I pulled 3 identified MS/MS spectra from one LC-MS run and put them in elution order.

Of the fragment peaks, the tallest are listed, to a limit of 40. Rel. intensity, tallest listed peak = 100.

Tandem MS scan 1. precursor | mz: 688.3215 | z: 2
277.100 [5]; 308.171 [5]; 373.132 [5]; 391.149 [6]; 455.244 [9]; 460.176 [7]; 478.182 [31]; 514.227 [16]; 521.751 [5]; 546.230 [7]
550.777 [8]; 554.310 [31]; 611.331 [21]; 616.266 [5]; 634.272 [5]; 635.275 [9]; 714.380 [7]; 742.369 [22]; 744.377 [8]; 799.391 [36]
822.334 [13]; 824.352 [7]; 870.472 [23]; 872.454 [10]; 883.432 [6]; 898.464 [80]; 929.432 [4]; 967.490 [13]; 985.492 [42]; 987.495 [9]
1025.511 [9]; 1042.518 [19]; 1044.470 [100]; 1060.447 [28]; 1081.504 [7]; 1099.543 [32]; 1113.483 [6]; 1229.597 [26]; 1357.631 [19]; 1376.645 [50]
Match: GIHFVGMGVSGGEE
Probability correct: 99%
Monoisotopic mass: 1374.6238 Da; Intensity explained: 57%; Backbone bonds with an ion: 10 of 13; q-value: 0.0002; Specificity: one end was not made by the enzyme
Annotation:
- y2, 277.10
- b3, 308.17
- y4-H2O, 373.13
- y4, 391.15
- b4, 455.24
- y5-H2O, 460.18
- y5, 478.18
- b11(2+), 521.75
- b5, 554.31
- b6, 611.33
- y7-H2O, 616.27
- y7, 634.27
- a7, 714.38
- b7, 742.37
- b8, 799.39
- y9, 822.33
- a9, 870.47
- b9, 898.46
- b10-H2O, 967.49
- b10, 985.49
- b11, 1042.52
- b12-H2O, 1081.50
- b12, 1099.54

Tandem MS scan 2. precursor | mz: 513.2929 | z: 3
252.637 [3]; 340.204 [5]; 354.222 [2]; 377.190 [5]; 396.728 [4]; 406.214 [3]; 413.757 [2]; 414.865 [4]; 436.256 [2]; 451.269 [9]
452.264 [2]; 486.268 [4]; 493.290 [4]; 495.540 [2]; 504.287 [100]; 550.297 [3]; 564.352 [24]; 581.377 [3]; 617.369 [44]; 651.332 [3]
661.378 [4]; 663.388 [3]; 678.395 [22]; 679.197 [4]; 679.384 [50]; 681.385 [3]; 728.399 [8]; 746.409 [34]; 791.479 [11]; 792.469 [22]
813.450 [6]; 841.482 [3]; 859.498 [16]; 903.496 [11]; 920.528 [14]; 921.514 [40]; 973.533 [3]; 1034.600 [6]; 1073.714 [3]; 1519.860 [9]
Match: KGPAPLN[Deamidated]LEIPPYK
Probability correct: 90%
Monoisotopic mass: 1536.8552 Da; Intensity explained: 76%; Backbone bonds with an ion: 7 of 13; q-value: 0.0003
Annotation:
- b4, 354.22
- b8(2+), 396.73
- b5, 451.27
- y4, 504.29
- b6, 564.35
- y5, 617.37
- b7-H2O, 661.38
- b7, 679.38
- int. PLN[Deamidated]LEI, 681.39
- y6-H2O, 728.40
- y6, 746.41
- b8, 792.47
- y7-H2O, 841.48
- y7, 859.50
- b9-H2O, 903.50
- b9, 921.51
- b10, 1034.60

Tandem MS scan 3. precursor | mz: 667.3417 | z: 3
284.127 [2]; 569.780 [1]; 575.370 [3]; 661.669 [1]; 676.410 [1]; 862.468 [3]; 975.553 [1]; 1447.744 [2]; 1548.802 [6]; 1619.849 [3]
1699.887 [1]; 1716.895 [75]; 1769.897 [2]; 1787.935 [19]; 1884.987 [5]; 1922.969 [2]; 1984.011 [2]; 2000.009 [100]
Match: DPAPATTFSHLDATTVLSR
Probability correct: 99%
Monoisotopic mass: 1999.0011 Da; Intensity explained: 97%; Backbone bonds with an ion: 9 of 18; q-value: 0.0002; Specificity: one end was not made by the enzyme
Annotation:
- b3, 284.13
- b11(2+), 569.78
- precursor-NH3(3+), 661.67
- y6, 676.41
- y8, 862.47
- y9, 975.55
- y13, 1447.74
- y14, 1548.80
- y15, 1619.85
- y16-NH3, 1699.89
- y16, 1716.90
- y17-H2O, 1769.90
- y17, 1787.94
- y18, 1884.99
- precursor, 2000.01

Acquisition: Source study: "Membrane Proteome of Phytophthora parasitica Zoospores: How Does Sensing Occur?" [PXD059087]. Sample from Phytophthora nicotianae. The sample: material: zoospore flagella membrane fraction; time: zoospore stage; medium: V8 liquid medium, then 2% water agar for 7 days, zoospores released in water; extract: membrane-enriched (Mem-PER), SDS-PAGE gel band in-gel tryptic digest. The digest was prepared with trypsin. MS/MS acquired on timsTOF Pro.